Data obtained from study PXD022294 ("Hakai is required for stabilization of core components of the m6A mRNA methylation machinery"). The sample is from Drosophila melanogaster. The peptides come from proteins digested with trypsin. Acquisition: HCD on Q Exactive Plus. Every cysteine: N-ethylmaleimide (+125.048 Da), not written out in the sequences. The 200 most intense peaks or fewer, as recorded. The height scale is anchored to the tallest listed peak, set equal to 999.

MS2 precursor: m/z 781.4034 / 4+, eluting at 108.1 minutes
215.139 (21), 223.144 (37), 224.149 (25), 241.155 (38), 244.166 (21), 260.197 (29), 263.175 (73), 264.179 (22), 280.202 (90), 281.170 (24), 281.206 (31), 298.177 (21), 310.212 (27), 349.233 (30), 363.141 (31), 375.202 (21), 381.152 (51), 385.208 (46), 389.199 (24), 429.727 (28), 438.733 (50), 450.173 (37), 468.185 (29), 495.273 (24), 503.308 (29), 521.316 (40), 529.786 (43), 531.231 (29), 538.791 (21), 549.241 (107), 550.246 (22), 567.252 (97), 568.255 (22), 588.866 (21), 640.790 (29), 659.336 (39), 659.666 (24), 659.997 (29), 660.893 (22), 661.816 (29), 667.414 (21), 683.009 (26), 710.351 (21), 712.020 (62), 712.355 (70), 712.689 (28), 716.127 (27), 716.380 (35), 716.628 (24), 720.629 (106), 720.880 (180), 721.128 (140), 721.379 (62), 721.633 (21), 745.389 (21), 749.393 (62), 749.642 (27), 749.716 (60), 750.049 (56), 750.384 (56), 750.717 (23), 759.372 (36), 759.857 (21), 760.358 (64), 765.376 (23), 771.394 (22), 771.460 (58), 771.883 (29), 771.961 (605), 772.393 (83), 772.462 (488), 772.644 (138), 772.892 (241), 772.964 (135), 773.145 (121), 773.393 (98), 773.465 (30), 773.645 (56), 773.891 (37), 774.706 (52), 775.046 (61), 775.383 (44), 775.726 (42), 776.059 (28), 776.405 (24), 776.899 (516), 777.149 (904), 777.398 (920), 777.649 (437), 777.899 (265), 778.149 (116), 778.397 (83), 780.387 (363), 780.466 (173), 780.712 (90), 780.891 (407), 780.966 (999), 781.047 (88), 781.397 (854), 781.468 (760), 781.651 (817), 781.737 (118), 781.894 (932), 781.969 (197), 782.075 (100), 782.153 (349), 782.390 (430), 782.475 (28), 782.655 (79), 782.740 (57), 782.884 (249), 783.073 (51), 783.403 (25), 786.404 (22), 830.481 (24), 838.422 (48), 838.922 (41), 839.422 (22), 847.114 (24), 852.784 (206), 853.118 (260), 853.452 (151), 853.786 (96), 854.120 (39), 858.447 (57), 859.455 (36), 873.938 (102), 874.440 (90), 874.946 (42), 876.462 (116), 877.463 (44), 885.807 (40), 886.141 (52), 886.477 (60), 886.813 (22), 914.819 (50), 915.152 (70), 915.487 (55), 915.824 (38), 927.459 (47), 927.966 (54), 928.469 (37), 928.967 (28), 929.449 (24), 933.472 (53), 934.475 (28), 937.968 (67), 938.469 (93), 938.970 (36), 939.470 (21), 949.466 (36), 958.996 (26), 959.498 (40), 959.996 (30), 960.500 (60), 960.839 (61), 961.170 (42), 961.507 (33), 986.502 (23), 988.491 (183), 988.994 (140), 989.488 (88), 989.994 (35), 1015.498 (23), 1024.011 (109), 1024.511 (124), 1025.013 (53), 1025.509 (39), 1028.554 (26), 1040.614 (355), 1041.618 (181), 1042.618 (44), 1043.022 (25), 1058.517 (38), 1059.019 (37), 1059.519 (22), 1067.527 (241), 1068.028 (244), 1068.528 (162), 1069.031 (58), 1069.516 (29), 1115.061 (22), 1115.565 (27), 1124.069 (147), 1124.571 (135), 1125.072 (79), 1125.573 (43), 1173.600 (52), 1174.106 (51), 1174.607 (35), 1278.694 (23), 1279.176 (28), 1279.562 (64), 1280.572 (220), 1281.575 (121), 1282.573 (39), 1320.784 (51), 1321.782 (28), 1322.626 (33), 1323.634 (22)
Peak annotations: 260.197 y2, 933.472 y8, 838.422 y14^2, 873.938 y15^2, 937.968 y16^2, 988.491 y17^2, 1024.011 y18^2, 683.009 y18^3, 1067.527 y19^2, 712.020 y19^3, 1173.600 y21^2, 852.784 y23^3, 885.807 y24^3, 914.819 y25^3, 960.500 y26^3, 720.629 y26^4, 381.152 b3, 468.185 b4, 567.252 b5, 389.199 b7^2, 876.462 b8, 438.733 b8^2, 495.273 b9^2, 538.791 b10^2, 1124.069 b21^2, 749.716 b21^3, 772.393 y13-NH3^2, 929.449 y16-NH3^2, 1015.498 y18-NH3^2, 1058.517 y19-H2O^2, 363.141 b3-H2O, 450.173 b4-H2O, 549.241 b5-H2O, 759.372 b7-H2O, 760.358 b7-NH3, 858.447 b8-H2O, 429.727 b8-H2O^2, 529.786 b10-H2O^2, 772.892 b15-H2O^2, 1115.061 b21-H2O^2, 776.899 p-H2O^4, 777.149 p-NH3^4, 781.397 p^4, 215.139 int LT, 310.212 int VPI, 550.246 b5-H2O isotope, 568.255 b5 isotope, 712.355 y19^3 isotope, 712.689 y19^3 2nd isotope, 720.880 y26^4 isotope, 721.128 y26^4 2nd isotope, 721.379 y26^4 3rd isotope, 750.049 b21^3 isotope, 750.384 b21^3 2nd isotope, 750.717 b21^3 3rd isotope, 773.393 b15-H2O^2 isotope, 773.891 b15-H2O^2 2nd isotope, 777.398 p-NH3^4 isotope, 777.649 p-NH3^4 2nd isotope, 777.899 p-NH3^4 3rd isotope, 781.651 p^4 isotope, 838.922 y14^2 isotope, 839.422 y14^2 2nd isotope, 853.118 y23^3 isotope, 853.452 y23^3 2nd isotope, 853.786 y23^3 3rd isotope, 859.455 b8-H2O isotope, 874.440 y15^2 isotope, 874.946 y15^2 2nd isotope, 877.463 b8 isotope, 886.141 y24^3 isotope, 886.477 y24^3 2nd isotope, 886.813 y24^3 3rd isotope, 915.152 y25^3 isotope, 915.487 y25^3 2nd isotope, 915.824 y25^3 3rd isotope, 934.475 y8 isotope, 938.469 y16^2 isotope, 938.970 y16^2 2nd isotope, 939.470 y16^2 3rd isotope, 960.839 y26^3 isotope, 961.170 y26^3 2nd isotope, 961.507 y26^3 3rd isotope, 988.994 y17^2 isotope, 989.488 y17^2 2nd isotope, 989.994 y17^2 3rd isotope, 1024.511 y18^2 isotope, 1025.013 y18^2 2nd isotope, 1025.509 y18^2 3rd isotope, 1059.019 y19-H2O^2 isotope, 1059.519 y19-H2O^2 2nd isotope, 1068.028 y19^2 isotope, 1068.528 y19^2 2nd isotope, 1069.031 y19^2 3rd isotope, 1115.565 b21-H2O^2 isotope, 1124.571 b21^2 isotope, 1125.072 b21^2 2nd isotope, 1125.573 b21^2 3rd isotope, 1174.106 y21^2 isotope, 1174.607 y21^2 2nd isotope
First choice: ENHSVPIVLSATQADKDRLDGCSSLTLK (almost certain, 99%)
Chemical formula: C132H220N38O47S
Calculated mass: 3121.5714 Da
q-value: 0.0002
Measured neutral mass: 3121.584 Da